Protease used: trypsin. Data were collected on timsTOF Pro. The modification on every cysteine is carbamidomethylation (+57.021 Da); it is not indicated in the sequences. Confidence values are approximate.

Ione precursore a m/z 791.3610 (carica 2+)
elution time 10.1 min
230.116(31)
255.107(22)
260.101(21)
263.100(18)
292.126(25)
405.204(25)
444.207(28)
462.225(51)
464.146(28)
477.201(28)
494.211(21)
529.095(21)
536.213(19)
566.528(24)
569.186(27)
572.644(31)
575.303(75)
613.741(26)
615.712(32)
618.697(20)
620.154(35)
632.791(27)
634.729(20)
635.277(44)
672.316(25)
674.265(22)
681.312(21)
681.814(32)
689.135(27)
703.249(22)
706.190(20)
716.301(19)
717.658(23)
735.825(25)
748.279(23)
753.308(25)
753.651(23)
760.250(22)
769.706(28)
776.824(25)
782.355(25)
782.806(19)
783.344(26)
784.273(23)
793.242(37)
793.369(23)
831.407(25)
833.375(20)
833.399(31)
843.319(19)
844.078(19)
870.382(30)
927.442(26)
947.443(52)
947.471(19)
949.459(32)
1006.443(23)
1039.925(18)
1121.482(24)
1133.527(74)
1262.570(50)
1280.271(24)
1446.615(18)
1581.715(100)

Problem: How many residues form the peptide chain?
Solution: The peptide is 13 residues long.

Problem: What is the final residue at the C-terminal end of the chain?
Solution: R = arginine.

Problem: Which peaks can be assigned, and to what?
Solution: 405.204 [y3 +ETR], 462.225 [y4 +G], 833.399 [y7 +EEI], 947.443 [y8 +N], 1133.527 [y9 +W], 1262.570 [y10 +E], 681.312 [y11^2 +V], 635.277 [b5], 672.316 [y11-H2O^2], 782.355 [prec-H2O^2], 1581.715 [prec], 681.814 [y11^2+i]

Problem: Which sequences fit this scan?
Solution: GYVEWNEEIGETR (secure)

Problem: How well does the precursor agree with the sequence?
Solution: The expected m/z is 791.3626, making the error -2.1 ppm.

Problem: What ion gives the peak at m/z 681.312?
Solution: At m/z 681.312: y11^2, corresponding to the last 11 residues (VEWNEEIGETR), charge 2+.

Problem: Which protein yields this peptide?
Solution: Arrestin domain-containing protein 5 (Arrdc5, Q497K5), residues 48 to 60.

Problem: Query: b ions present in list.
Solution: b5.